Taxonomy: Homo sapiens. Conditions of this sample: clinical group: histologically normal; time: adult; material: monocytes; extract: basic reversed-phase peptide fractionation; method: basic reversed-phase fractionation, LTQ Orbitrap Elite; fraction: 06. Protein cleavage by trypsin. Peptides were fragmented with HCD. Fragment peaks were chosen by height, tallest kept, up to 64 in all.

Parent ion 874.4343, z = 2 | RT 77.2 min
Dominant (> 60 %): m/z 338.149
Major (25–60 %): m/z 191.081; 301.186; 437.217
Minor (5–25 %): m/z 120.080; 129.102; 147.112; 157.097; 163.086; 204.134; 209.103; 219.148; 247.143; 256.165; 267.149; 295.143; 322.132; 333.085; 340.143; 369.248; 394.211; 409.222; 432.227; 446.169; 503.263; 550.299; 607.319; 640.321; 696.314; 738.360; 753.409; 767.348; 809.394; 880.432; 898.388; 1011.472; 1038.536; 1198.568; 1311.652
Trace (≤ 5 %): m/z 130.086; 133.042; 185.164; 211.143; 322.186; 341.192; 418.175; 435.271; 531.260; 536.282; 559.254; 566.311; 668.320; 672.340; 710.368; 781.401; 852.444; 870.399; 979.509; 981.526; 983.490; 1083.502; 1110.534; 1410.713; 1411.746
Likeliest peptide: [+43.0058]-FFVLC[+57.0215]GDLIHAMPGK
P(correct): 0.99
Calculated monoisotopic mass: 1746.8586 Da | Measured neutral mass: 1746.854 Da
Peak identities: y1 +K 147.112 | y2 +G 204.134 | y3 +P 301.186 | y4 +M 432.227 | y5 +A 503.263 | y6 +H 640.321 | y7 +I 753.409 | y10 +GDL 1038.536 | y11 +C[+57.0215] 1198.568 | y12 +L 1311.652 | y13 +V 1410.713 | b1 +[+43.0058]-F 191.081 | b2 +F 338.149 | b3 +V 437.217 | b4 +L 550.299 | b6 +C[+57.0215]G 767.348 | y1-H2O 129.102 | y1-NH3 130.086 | a1 163.086 | a3 409.222 | int(HA) 209.103 | int(FV-CO) 219.148 | int(FV) 247.143 | int(IHA) 322.186 | int(C[+57.0215]GD) 333.085 | int(HAM) 340.143 | int(LIHA) 435.271 | int(LC[+57.0215]GD) 446.169 | immonium F 120.080 | immonium C(cam) 133.042